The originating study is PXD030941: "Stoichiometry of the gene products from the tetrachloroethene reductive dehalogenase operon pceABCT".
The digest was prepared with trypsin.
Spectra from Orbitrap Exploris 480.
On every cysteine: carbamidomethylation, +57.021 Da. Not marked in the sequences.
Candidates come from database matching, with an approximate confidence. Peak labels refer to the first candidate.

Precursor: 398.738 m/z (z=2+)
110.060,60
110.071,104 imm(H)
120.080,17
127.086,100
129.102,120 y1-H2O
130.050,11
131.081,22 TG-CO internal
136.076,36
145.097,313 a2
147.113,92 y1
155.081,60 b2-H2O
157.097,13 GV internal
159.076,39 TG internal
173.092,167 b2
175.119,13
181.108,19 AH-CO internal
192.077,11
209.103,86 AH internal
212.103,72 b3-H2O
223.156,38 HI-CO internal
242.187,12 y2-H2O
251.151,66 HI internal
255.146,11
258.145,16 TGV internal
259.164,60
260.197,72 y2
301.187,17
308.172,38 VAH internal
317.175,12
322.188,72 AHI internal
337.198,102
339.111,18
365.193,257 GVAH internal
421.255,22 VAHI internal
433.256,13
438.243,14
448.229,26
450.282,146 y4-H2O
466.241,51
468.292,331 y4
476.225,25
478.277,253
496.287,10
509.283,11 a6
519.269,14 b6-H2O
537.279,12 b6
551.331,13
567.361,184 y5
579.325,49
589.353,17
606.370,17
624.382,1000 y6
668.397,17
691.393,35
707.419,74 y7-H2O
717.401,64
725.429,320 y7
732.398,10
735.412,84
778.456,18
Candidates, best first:
1. ATGVAHIK - 0.98
Mods: none
Cleavages seen: 6 of 7
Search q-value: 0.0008
Observed mass: 795.461 Da
Residues the ladder does not order: A5-H6